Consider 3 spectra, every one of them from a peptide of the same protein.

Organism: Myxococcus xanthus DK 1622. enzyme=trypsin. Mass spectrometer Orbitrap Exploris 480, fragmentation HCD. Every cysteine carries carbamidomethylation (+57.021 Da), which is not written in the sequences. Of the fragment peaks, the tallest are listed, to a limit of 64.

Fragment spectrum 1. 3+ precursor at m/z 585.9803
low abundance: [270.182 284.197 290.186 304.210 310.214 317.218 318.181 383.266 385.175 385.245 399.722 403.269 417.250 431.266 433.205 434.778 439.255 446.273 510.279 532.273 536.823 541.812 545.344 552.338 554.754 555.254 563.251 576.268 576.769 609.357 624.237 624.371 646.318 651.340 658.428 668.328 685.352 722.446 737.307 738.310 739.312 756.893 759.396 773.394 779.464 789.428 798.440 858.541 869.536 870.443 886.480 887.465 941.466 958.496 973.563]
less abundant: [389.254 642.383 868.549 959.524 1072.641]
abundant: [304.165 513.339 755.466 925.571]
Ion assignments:
mz,ion
304.165,y(2)
433.205,y(3)
532.273,y(4)
646.318,y(5)
759.396,y(6)
887.465,y(7)
958.496,y(8)
685.352,b(6)
798.440,b(7)
870.443,y(7)-NH3
941.466,y(8)-NH3
668.328,b(6)-NH3
Best match: TQLENVLAQLNVEER
Confidence in the match: very high
Alternatives: none
Likely also present: VFGIIEPVLGK/2 at m/z 586.36, with y(3) 317.218, b(4) 417.250, y(5) 513.339, y(6) 642.383, y(7) 755.466, y(8) 868.549, y(9) 925.571, y(10) 1072.641

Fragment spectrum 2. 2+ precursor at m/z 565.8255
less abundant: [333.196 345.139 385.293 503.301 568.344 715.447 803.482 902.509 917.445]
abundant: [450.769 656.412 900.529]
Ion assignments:
mz,ion
333.196,y(2)
656.412,y(5)
803.482,y(6)
900.529,y(7)
450.769,y(7)^2
568.344,internal-PFPLL
Best match: VMPFPLLWK
Confidence in the match: very high
Alternatives: none

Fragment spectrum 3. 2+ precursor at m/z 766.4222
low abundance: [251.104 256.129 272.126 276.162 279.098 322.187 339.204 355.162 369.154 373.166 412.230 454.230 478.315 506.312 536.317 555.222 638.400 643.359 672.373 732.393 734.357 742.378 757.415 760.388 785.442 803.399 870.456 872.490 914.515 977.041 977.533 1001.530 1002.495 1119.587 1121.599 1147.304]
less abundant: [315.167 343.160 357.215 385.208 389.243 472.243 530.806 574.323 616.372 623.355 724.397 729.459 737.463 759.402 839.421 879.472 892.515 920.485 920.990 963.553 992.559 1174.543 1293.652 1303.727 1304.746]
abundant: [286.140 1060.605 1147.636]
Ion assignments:
mz,ion
389.243,y(3)
616.372,y(5)
729.459,y(6)
892.515,y(7)
963.553,y(8)
1060.605,y(9)
530.806,y(9)^2
1147.636,y(10)
574.323,y(10)^2
1303.727,y(12)
286.140,b(3)
385.208,b(4)
472.243,b(5)
803.399,b(8)
643.359,y(12)-H2O^2
454.230,b(5)-H2O
357.215,a(4)
757.415,prec-H2O^2
256.129,internal-SPA
672.373,internal-PAYLNL
Best match: DLGVSPAYLNLIEK
Confidence in the match: very high
Alternatives: none
Likely also present: AILAHPEFIEGDYDTSFLTR/3 at m/z 765.71, with b(5) 506.312, y(4) 536.317, y(5) 623.355, y(6) 724.397, y(7) 839.421, b(8) 879.472, b(9) 992.559, y(8) 1002.495, b(10) 1121.599, y(10) 1174.543, b(12) 1293.652

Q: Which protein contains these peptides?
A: DNA-binding protein (MXAN_4958, Q1D2K9).

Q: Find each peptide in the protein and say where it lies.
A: DLGVSPAYLNLIEK (31-44), VMPFPLLWK (48-56), TQLENVLAQLNVEER (125-139).

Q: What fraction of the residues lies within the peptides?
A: 38 of 539 residues; coverage 7%.